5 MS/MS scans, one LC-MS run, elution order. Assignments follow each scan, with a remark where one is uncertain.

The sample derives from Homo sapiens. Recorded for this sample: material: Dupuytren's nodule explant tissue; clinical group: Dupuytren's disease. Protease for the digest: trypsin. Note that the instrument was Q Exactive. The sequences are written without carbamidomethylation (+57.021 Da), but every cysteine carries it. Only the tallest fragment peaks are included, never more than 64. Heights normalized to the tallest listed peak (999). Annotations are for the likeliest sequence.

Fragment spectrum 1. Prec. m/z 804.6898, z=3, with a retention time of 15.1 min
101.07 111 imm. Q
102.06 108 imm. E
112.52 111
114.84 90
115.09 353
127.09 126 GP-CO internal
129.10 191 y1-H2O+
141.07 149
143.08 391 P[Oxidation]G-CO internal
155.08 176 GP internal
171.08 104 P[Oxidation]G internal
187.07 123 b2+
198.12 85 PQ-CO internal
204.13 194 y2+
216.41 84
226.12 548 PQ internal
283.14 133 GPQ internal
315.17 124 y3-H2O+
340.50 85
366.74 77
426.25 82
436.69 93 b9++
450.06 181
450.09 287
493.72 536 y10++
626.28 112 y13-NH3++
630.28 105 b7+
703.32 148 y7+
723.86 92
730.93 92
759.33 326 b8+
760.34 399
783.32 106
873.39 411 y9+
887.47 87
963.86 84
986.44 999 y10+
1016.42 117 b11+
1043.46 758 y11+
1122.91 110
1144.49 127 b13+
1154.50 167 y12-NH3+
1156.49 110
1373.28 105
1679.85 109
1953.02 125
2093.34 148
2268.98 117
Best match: GESGNKGEP[Oxidation]GSAGPQGP[Oxidation]P[Oxidation]GPSGEEGK
Conf.: 0.40

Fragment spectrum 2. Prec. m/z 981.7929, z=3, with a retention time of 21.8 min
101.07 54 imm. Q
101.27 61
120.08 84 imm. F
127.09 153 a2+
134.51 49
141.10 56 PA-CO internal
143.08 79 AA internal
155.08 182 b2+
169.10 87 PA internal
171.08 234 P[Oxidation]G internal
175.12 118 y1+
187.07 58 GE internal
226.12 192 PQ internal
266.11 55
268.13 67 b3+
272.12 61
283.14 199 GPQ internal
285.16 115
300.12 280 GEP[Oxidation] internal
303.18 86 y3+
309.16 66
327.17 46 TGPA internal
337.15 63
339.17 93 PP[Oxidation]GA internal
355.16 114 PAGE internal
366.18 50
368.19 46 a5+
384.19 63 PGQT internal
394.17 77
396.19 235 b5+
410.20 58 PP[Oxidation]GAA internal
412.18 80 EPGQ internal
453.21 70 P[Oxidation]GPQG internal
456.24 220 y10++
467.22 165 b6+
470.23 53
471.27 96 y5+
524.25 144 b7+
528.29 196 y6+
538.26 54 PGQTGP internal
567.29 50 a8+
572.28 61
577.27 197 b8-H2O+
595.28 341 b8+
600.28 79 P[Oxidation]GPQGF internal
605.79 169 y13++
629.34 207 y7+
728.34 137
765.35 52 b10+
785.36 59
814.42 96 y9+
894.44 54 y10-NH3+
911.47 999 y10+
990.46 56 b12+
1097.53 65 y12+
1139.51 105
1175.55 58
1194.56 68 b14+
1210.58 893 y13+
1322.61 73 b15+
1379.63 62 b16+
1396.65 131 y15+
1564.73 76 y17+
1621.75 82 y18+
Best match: GPP[Oxidation]GAAGAP[Oxidation]GPQGFQGPAGEP[Oxidation]GEPGQTGPAGAR
Conf.: 0.70

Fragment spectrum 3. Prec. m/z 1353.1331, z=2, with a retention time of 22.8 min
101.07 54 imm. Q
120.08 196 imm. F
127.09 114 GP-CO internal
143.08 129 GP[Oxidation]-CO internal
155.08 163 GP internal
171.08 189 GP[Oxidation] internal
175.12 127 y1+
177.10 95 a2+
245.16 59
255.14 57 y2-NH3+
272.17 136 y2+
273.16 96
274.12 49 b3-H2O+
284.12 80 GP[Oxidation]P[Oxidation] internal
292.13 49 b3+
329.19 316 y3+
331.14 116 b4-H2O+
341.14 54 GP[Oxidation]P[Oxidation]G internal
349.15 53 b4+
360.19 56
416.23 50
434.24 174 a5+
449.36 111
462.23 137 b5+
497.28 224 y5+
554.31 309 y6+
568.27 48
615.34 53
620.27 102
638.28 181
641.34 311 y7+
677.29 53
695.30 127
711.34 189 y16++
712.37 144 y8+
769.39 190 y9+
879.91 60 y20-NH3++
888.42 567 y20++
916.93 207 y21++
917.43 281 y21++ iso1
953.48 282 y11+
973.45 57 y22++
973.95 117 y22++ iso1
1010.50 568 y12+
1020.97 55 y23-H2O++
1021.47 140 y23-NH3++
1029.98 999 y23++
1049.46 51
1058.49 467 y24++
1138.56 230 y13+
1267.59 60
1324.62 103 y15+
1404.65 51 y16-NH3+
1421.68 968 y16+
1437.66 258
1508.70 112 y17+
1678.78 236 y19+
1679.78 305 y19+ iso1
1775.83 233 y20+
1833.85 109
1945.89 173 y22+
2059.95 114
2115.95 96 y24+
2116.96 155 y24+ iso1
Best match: GFSGLQGP[Oxidation]P[Oxidation]GPP[Oxidation]GSPGEQGPSGASGPAGPR
Conf.: 0.75

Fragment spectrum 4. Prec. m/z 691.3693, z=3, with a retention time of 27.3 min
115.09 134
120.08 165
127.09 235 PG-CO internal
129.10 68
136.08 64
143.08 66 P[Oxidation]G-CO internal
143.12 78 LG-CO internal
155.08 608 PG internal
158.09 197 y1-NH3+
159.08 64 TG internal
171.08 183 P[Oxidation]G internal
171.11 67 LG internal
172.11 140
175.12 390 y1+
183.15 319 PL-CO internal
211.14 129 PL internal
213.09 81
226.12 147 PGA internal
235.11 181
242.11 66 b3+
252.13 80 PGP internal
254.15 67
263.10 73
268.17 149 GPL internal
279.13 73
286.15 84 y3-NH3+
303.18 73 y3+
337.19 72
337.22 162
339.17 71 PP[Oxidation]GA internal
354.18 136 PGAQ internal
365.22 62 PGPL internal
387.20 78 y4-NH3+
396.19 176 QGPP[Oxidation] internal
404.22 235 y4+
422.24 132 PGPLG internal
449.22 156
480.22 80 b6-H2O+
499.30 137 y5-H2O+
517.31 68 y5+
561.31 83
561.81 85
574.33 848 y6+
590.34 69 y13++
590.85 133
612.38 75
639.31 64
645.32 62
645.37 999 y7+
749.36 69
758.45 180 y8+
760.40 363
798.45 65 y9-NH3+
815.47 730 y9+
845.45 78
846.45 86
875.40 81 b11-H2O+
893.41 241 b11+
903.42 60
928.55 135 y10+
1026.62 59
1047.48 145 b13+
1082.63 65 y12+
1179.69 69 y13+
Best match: GSPGAQGPP[Oxidation]GAPGPLGIAGITGAR
Conf.: 0.60

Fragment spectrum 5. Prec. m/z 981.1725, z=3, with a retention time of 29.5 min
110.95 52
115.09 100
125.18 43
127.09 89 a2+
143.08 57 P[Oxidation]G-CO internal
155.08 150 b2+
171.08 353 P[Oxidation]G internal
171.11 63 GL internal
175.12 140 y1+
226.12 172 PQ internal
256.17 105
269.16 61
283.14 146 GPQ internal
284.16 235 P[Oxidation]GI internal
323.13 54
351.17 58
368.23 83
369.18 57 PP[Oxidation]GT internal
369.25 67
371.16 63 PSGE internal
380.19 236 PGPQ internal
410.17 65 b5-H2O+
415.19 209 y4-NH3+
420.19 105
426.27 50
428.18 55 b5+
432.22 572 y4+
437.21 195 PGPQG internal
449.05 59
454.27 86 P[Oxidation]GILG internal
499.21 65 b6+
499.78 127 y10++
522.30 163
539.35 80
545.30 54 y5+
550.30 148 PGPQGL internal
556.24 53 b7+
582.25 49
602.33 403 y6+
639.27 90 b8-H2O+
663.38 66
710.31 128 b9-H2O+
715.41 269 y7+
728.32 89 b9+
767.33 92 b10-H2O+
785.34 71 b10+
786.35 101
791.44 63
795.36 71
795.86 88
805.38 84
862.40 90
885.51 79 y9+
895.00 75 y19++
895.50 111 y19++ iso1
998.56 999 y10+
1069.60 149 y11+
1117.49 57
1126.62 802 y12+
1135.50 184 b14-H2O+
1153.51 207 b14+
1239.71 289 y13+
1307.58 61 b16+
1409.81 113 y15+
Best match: GPSGEAGTAGPP[Oxidation]GTPGPQGLLGAP[Oxidation]GILGLP[Oxidation]GSR
Conf.: 0.70